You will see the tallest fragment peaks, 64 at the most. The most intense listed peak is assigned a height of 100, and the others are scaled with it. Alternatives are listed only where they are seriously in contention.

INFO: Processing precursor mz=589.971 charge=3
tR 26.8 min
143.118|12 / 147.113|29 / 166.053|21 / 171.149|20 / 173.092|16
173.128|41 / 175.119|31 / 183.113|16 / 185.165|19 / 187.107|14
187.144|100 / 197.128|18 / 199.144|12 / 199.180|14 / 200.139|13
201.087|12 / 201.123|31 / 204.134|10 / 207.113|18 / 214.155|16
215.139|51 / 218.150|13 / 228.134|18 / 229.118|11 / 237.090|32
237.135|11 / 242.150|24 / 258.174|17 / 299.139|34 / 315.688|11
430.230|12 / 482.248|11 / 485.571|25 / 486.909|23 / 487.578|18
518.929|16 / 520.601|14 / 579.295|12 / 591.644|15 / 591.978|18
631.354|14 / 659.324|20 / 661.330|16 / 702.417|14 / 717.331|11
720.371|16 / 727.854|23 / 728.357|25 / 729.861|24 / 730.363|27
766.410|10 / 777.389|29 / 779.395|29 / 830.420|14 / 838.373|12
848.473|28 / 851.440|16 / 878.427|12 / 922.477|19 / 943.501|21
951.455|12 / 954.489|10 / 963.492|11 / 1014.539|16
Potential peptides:
1) TIVHENESIDDALRR (0.90)
Modified residues: none
Molecular formula: C73H122N24O27
Calculated mass: 1766.8911 Da
Explained intensity: 27%
Residues the ladder does not order: T1-I2, E5-D10, A12-R14
Peak assignments:
143.118|12 [n/a] / 147.113|29 [n/a] / 166.053|21 [n/a] / 171.149|20 [n/a] / 173.092|16 [n/a]
173.128|41 [n/a] / 175.119|31 [y1] / 183.113|16 [n/a] / 185.165|19 [n/a] / 187.107|14 [n/a]
187.144|100 [a2] / 197.128|18 [b2-H2O] / 199.144|12 [n/a] / 199.180|14 [n/a] / 200.139|13 [n/a]
201.087|12 [n/a] / 201.123|31 [n/a] / 204.134|10 [n/a] / 207.113|18 [n/a] / 214.155|16 [n/a]
215.139|51 [b2] / 218.150|13 [n/a] / 228.134|18 [n/a] / 229.118|11 [n/a] / 237.090|32 [n/a]
237.135|11 [n/a] / 242.150|24 [n/a] / 258.174|17 [y4 2+] / 299.139|34 [n/a] / 315.688|11 [y5 2+]
430.230|12 [n/a] / 482.248|11 [n/a] / 485.571|25 [y12 3+] / 486.909|23 [n/a] / 487.578|18 [n/a]
518.929|16 [n/a] / 520.601|14 [n/a] / 579.295|12 [n/a] / 591.644|15 [n/a] / 591.978|18 [n/a]
631.354|14 [n/a] / 659.324|20 [y11 2+] / 661.330|16 [n/a] / 702.417|14 [n/a] / 717.331|11 [n/a]
720.371|16 [n/a] / 727.854|23 [y12 2+] / 728.357|25 [y12 2+ iso1] / 729.861|24 [n/a] / 730.363|27 [n/a]
766.410|10 [n/a] / 777.389|29 [y13 2+] / 779.395|29 [n/a] / 830.420|14 [n/a] / 838.373|12 [n/a]
848.473|28 [n/a] / 851.440|16 [n/a] / 878.427|12 [n/a] / 922.477|19 [n/a] / 943.501|21 [n/a]
951.455|12 [n/a] / 954.489|10 [n/a] / 963.492|11 [n/a] / 1014.539|16 [n/a]

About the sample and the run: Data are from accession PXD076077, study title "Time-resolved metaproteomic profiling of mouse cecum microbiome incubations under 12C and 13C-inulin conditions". Digestion of the proteins employed trypsin. Peptides were fragmented with HCD and the spectra were recorded on Orbitrap Fusion.